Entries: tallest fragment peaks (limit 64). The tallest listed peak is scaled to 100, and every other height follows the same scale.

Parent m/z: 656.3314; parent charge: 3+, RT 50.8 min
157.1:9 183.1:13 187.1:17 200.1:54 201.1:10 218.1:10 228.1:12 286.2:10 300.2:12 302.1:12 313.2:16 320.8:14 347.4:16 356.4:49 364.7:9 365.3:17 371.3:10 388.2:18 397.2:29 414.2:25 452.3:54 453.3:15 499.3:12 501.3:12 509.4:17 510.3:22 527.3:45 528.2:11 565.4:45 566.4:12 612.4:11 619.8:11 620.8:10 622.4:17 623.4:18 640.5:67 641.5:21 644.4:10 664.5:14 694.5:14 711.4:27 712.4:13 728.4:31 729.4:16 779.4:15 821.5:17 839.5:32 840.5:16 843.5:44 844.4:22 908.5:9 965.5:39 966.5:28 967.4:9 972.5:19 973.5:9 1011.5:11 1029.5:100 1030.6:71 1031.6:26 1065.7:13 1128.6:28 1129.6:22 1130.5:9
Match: QVDAILAQVGEDYISM[+15.9949]AK
How sure: 0.99
Chemical formula: C85H139N21O30S | Error: +0.3 ppm | Matched intensity: 72% | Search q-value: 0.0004 | Protein's organism: Ruminiclostridium cellulolyticum | Neutral mass: 1965.972 Da
Fragment assignments:
mz,ion
218.1,y2
365.3,y3
452.3,y4
565.4,y5
728.4,y6
843.5,y7
972.5,y8
1029.5,y9
1128.6,y10
664.5,y12^2+
228.1,b2
414.2,b4
527.3,b5
640.5,b6
711.4,b7
356.4,b7^2+
839.5,b8
397.2,b4-NH3
509.4,b5-H2O
510.3,b5-NH3
622.4,b6-H2O
623.4,b6-NH3
694.5,b7-NH3
612.4,a6
200.1,a2 or y2-H2O
453.3,y4 isotope
528.2,b5 isotope
566.4,y5 isotope
641.5,b6 isotope
712.4,b7 isotope
729.4,y6 isotope
840.5,b8 isotope
844.4,y7 isotope
973.5,y8 isotope
1030.6,y9 isotope
1129.6,y10 isotope

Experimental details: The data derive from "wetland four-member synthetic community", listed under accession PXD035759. Conditions of this sample: organism: Ruminiclostridium cellulolyticum + Desulfovibrio vulgaris + Methanospirillum hungatei + Methanosaeta concilii; strain: H10 + Hildenborough + JF-1 + GP6; material: cells (quad-culture cell pellet); medium: modified VM medium with 10 g/L cellulose. Digestion: trypsin. Mass spectrometer LTQ Orbitrap Elite, fragmentation HCD. Fragment tolerance: 0.5 m/z.